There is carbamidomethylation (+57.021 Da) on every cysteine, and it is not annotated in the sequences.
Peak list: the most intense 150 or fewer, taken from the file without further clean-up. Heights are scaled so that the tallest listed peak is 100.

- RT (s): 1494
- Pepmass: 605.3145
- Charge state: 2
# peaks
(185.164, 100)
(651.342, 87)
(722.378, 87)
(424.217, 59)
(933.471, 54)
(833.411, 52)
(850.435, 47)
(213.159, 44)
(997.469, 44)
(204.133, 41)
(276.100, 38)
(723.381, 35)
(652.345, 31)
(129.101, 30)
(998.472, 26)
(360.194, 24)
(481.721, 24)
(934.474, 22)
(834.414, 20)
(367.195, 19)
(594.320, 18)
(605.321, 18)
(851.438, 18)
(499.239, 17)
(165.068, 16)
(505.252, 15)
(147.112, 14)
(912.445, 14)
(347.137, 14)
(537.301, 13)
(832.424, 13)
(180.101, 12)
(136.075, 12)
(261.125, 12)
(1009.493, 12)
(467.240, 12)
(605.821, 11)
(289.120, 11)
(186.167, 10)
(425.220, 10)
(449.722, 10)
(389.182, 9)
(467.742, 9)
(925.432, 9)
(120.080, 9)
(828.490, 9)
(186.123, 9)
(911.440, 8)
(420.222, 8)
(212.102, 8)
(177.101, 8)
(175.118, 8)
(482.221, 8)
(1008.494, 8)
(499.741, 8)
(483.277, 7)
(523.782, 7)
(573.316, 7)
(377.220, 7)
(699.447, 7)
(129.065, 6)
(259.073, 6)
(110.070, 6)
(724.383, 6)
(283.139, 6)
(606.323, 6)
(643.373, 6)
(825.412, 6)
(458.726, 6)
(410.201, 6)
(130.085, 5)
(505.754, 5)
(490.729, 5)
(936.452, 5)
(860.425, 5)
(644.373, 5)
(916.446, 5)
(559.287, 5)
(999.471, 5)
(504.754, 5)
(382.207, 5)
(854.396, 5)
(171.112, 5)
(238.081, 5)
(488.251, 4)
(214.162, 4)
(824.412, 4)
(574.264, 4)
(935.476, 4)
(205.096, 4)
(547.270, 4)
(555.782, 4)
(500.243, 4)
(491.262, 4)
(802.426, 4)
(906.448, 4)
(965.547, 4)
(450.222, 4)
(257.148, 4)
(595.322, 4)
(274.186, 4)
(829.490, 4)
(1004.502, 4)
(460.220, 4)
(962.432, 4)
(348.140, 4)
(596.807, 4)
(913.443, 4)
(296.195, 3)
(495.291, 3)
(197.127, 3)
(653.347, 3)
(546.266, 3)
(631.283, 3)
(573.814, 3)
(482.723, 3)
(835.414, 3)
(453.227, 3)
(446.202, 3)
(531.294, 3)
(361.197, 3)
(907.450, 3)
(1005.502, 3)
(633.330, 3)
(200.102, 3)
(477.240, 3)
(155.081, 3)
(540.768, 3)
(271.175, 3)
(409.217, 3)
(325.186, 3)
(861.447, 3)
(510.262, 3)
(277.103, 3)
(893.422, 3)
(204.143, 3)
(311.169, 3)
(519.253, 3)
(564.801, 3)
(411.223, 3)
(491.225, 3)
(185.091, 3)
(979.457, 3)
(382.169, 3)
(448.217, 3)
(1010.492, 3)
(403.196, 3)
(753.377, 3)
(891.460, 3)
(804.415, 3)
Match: VIM(+15.99)QAGGIGYGK
Confidence: 99%
Not ruled out: none in contention
PTMs: oxidation on M3 | Calculated monoisotopic mass: 1208.6223 Da | Mass error: -6.5 ppm | Share of listed intensity explained: 70% | Bonds covered: 11 of 11 | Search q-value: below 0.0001 | Observed mass: 1208.614 Da | Residues whose order the peaks leave open: none
Ions assigned: 185.164 -> a2; 651.342 -> y7; 722.378 -> y8; 424.217 -> y4; 933.471 -> y10-64; 833.411 -> y9-17; 850.435 -> y9; 213.159 -> b2; 997.469 -> y10; 204.133 -> y2; 276.100 -> internal M(+15.99)Q; 723.381 -> y8 isotope; 652.345 -> y7 isotope; 129.101 -> y1-18; 998.472 -> y10 isotope; 360.194 -> b3; 934.474 -> y10-64 isotope; 834.414 -> y9-17 isotope; 367.195 -> y3; 594.320 -> y6; 851.438 -> y9 isotope; 499.239 -> y10^2; 147.112 -> y1; 347.137 -> internal M(+15.99)QA; 537.301 -> y5; 136.075 -> immonium Y; 261.125 -> internal IM(+15.99); 467.240 -> y10-64^2; 186.167 -> a2 isotope; 425.220 -> y4 isotope; 389.182 -> internal IM(+15.99)Q; 467.742 -> y10-64^2 isotope; 186.123 -> y2-18; 499.741 -> y10^2 isotope; 523.782 -> y11-64^2; 573.316 -> prec-64^2; 129.065 -> internal AG; 724.383 -> y8 2nd isotope; 130.085 -> y1-17; 490.729 -> y10-17^2; 559.287 -> b5; 999.471 -> y10 2nd isotope; 171.112 -> internal GI; 488.251 -> b4; 214.162 -> b2 isotope; 935.476 -> y10-64 2nd isotope; 547.270 -> y11-17^2; 555.782 -> y11^2; 500.243 -> y10^2 2nd isotope; 595.322 -> y6 isotope; 460.220 -> internal IM(+15.99)QA; 348.140 -> internal M(+15.99)QA isotope; 596.807 -> prec-17^2; 296.195 -> b3-64; 495.291 -> b5-64; 653.347 -> y7 2nd isotope; 573.814 -> prec-64^2 isotope; 835.414 -> y9-17 2nd isotope; 531.294 -> a5; 361.197 -> b3 isotope; 200.102 -> internal QA; 277.103 -> internal M(+15.99)Q isotope

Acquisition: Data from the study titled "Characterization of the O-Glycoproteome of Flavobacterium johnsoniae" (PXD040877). The sample was prepared from Flavobacterium johnsoniae UW101. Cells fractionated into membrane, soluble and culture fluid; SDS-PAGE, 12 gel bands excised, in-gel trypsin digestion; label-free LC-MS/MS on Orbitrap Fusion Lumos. The proteins were cleaved with trypsin. Spectrometer: Orbitrap Fusion Lumos.